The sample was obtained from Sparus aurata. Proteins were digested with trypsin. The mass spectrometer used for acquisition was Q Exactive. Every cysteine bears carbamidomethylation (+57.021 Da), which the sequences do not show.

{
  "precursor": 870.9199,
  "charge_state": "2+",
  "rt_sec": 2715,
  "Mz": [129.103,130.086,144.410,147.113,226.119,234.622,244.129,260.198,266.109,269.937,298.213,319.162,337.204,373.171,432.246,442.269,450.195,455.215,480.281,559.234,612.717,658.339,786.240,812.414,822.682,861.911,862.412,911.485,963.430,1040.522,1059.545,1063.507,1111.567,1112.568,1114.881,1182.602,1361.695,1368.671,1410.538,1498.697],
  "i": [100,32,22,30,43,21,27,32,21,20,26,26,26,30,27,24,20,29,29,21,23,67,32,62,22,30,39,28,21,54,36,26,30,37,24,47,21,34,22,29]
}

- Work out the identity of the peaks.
  147.113: y1+, 260.198: y2+, 480.281: y4+, 812.414: y8+, 911.485: y9+, 1040.522: y10+, 1111.567: y11+, 1182.602: y12+, 1368.671: y14+, 244.129: b2+, 373.171: b3+, 559.234: b5+, 129.103: y1-H2O+, 130.086: y1-NH3+, 226.119: b2-H2O+, 861.911: p-H2O++, 862.412: p-NH3++, 1112.568: y11+ 13C

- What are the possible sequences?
  DKEGEAAEVTGSSGYLK
Certainty: very strong, 99%

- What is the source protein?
  Mitochondrial import receptor subunit TOM70 (TOMM70, A0A671WCC5), residues 255 to 271; the same sequence is also encoded elsewhere (other genes: 2).

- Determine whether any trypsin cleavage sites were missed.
  The missed-cleavage count is 1, with no cut after K2.